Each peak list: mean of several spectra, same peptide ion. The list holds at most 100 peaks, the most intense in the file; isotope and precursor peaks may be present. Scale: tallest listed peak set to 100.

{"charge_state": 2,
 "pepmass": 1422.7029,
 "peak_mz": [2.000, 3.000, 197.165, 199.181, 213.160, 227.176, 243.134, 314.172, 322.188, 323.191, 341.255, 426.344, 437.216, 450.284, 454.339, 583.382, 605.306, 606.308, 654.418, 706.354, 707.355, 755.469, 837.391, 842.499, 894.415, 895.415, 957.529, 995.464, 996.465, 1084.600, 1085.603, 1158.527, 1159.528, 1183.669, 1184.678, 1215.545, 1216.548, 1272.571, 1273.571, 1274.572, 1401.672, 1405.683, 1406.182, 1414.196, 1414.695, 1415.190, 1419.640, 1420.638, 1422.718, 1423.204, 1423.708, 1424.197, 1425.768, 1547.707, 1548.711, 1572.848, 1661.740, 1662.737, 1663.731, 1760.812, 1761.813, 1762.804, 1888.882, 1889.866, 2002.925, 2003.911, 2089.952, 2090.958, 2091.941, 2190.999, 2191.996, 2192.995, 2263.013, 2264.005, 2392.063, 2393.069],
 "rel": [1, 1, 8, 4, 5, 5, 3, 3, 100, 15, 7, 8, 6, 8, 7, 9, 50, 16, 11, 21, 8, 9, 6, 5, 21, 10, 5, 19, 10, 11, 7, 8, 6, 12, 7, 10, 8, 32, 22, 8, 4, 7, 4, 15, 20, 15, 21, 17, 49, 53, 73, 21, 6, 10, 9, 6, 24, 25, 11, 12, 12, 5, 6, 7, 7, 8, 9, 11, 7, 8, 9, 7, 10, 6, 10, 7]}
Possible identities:
* KVLIEATSNQVNQFGGYTGMTPADFR - 0.99
Modifications: none; Elemental formula: C125H194N34O40S; Calculated monoisotopic mass: 2843.3912 Da; Share of listed intensity explained: 93%; Organism: Escherichia coli; Stretches of unproven order: K1-L3, P22-A23, F25-R26
Fragment annotation:
| m/z | ion |
|---|---|
| 199.181 | int LI-CO |
| 213.160 | int VL |
| 227.176 | int LI |
| 243.134 | int IE |
| 314.172 | int IEA |
| 322.188 | y2 |
| 323.191 | y2 iso1 |
| 341.255 | b3 |
| 426.344 | a4 |
| 437.216 | y3 |
| 454.339 | b4 |
| 583.382 | b5 |
| 605.306 | y5 |
| 606.308 | y5 iso1 |
| 654.418 | b6 |
| 706.354 | y6 |
| 707.355 | y6 iso1 |
| 755.469 | b7 |
| 837.391 | y7 |
| 842.499 | b8 |
| 894.415 | y8 |
| 895.415 | y8 iso1 |
| 995.464 | y9 |
| 996.465 | y9 iso1 |
| 1084.600 | b10 |
| 1085.603 | b10 iso1 |
| 1158.527 | y10 |
| 1159.528 | y10 iso1 |
| 1183.669 | b11 |
| 1184.678 | b11 iso1 |
| 1215.545 | y11 |
| 1216.548 | y11 iso1 |
| 1272.571 | y12 |
| 1273.571 | y12 iso1 |
| 1274.572 | y12 iso2 |
| 1414.196 | p-NH3^2 |
| 1414.695 | p-NH3^2 iso1 |
| 1415.190 | p-NH3^2 iso2 |
| 1419.640 | y13 |
| 1420.638 | y13 iso1 |
| 1422.718 | p^2 |
| 1423.204 | p^2 iso1 |
| 1423.708 | p^2 iso2 |
| 1424.197 | p^2 iso3 |
| 1425.768 | b13 |
| 1547.707 | y14 |
| 1548.711 | y14 iso1 |
| 1572.848 | b14 |
| 1661.740 | y15 |
| 1662.737 | y15 iso1 |
| 1663.731 | y15 iso2 |
| 1760.812 | y16 |
| 1761.813 | y16 iso1 |
| 1762.804 | y16 iso2 |
| 1888.882 | y17 |
| 1889.866 | y17 iso1 |
| 2002.925 | y18 |
| 2003.911 | y18 iso1 |
| 2089.952 | y19 |
| 2090.958 | y19 iso1 |
| 2091.941 | y19 iso2 |
| 2190.999 | y20 |
| 2191.996 | y20 iso1 |
| 2192.995 | y20 iso2 |

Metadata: Sample source (organism): Escherichia coli. Fragmentation was carried out by HCD.